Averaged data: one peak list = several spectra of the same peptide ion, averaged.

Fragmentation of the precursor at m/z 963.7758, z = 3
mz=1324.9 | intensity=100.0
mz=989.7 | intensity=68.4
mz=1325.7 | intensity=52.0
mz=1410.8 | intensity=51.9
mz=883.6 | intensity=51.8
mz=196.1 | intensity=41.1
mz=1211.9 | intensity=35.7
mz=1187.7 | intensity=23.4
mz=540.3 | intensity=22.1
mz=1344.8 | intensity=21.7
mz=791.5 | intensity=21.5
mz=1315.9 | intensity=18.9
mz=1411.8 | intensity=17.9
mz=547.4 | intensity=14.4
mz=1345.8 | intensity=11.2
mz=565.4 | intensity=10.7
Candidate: QIPEDESIAC[+57.0215]ATTEHSMVVDETVEAK
Confidence: 0.90
Other contenders: -
Formula: C119H193N31O48S2
Share of listed intensity explained: 63%
Residues whose order the peaks leave open: Q1-I2, P3-E4, D5-E14, H15-V19, D20-E21, T22-K26
Peak assignments:
547.4	y5
565.4	b5-H2O
791.5	y7
883.6	y24+++
989.7	y18++ or y9
1211.9	y22++
1315.9	y24-H2O++
1324.9	y24++
1344.8	y12
1345.8	y12 13C

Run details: In terms of species, the sample is from Zea mays. MS2 fragmentation method: HCD. Expect fragment mass errors of up to 0.5 m/z.